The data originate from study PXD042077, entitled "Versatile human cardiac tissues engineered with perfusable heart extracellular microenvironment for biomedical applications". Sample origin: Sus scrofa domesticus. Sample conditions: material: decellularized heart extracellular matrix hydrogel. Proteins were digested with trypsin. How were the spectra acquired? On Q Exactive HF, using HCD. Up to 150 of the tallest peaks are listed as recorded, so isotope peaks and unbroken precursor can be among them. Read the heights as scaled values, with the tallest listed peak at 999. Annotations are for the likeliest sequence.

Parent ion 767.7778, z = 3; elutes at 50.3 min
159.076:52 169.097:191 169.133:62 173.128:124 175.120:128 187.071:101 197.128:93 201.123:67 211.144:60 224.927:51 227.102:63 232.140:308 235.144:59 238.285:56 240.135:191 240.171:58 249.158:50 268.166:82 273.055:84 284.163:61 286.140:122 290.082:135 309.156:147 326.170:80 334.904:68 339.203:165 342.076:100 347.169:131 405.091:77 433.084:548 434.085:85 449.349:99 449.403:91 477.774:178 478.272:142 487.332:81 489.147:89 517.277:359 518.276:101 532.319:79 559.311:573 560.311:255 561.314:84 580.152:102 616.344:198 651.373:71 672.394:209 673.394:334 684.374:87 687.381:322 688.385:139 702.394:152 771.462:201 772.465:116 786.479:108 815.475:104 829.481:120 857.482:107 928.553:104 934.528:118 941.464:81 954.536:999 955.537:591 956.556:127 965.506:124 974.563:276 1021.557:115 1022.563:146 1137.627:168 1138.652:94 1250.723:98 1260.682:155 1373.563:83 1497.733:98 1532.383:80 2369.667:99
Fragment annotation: 559.311 (y5), 672.394 (y6), 771.462 (y7), 934.528 (y8), 1021.557 (y9), 1260.682 (y12), 815.475 (b8), 928.553 (b9), 684.374 (b7-18), 240.135 (PAA internal), 284.163 (PVS internal), 326.170 (PEV internal), 560.311 (PVSYL internal), 673.394 (PVSYLL internal), 561.314 (PVSYL internal M+1), 772.465 (y7 M+1), 1022.563 (y9 M+1)
Assignment: VGVPVSYLLIPAASYVLPEVSK
Reliability: 90%
Calculated mass: 2300.3032 Da | Intensity explained: 25% | Cleavages seen: 8 of 21 | Measured neutral mass: 2300.312 Da | Residues whose order the peaks leave open: V1-L8, P11-A13, P18-K22